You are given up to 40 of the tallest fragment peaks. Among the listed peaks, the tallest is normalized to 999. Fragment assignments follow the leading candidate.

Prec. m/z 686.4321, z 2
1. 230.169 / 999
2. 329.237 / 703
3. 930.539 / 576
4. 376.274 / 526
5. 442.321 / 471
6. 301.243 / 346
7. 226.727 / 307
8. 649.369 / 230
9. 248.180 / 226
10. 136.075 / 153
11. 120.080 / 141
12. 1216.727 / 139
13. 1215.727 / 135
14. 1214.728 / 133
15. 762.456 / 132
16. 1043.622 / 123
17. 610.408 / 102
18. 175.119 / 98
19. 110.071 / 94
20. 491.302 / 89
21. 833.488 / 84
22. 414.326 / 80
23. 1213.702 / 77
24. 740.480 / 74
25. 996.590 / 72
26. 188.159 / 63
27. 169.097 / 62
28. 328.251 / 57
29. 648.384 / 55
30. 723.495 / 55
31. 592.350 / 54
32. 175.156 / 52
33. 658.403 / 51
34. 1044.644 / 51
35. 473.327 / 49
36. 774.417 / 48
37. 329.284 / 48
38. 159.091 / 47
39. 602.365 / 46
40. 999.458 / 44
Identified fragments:
- y1, 376.274
- y2, 491.302
- y3, 592.350
- y4, 649.369
- y5, 762.456
- y6, 833.488
- y7, 930.539
- y8, 1043.622
- b1, 329.237
- b2, 442.321
- b4, 610.408
- b5, 723.495
- b8, 996.590
- a1, 301.243
- a2, 414.326
- int PA, 169.097
- tag ion, 230.169
Sequence: [TMT6plex]-VLPALGTDK[TMT6plex]
Estimated probability: 0.99
Elemental formula: C57[13C]8H112N12[15N]2O17
Explained intensity: 68%
Bonds covered: 8 of 8
Observed mass: 1370.850 Da

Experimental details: Biological source: Arabidopsis thaliana. The proteins had been digested by trypsin. Data were collected with HCD fragmentation on Q Exactive.